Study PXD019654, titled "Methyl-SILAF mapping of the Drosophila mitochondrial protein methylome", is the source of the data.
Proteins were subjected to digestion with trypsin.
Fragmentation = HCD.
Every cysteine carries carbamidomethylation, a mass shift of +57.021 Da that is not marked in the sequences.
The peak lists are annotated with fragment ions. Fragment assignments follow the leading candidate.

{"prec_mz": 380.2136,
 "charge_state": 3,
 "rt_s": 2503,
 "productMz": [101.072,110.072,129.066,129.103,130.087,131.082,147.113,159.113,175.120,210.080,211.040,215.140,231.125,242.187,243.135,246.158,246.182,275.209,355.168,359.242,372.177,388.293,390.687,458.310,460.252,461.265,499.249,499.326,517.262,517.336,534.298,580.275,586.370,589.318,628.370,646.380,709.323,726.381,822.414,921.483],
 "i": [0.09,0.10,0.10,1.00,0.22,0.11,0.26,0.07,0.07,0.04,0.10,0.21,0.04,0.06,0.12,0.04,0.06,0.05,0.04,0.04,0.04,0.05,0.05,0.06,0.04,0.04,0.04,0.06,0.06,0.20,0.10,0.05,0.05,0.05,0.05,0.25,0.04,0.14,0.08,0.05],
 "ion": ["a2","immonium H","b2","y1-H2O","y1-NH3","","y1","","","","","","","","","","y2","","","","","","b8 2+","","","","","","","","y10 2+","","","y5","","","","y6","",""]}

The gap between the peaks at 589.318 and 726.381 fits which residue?
A residue mass of 137.059, that of histidine (H), matches the observed gap of 137.063.

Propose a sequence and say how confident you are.
AGGVKHDDLVK
Match confidence: 0.99
Other candidates: none

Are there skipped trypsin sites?
The chain stayed uncut after K5, which makes 1.

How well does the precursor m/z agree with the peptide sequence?
With a calculated m/z of 380.2120, the error comes to +4.2 ppm.

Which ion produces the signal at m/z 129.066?
Peak m/z 129.066 -> b2: the first 2 residues (AG), charge 1+.

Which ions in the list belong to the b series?
b2 and b8.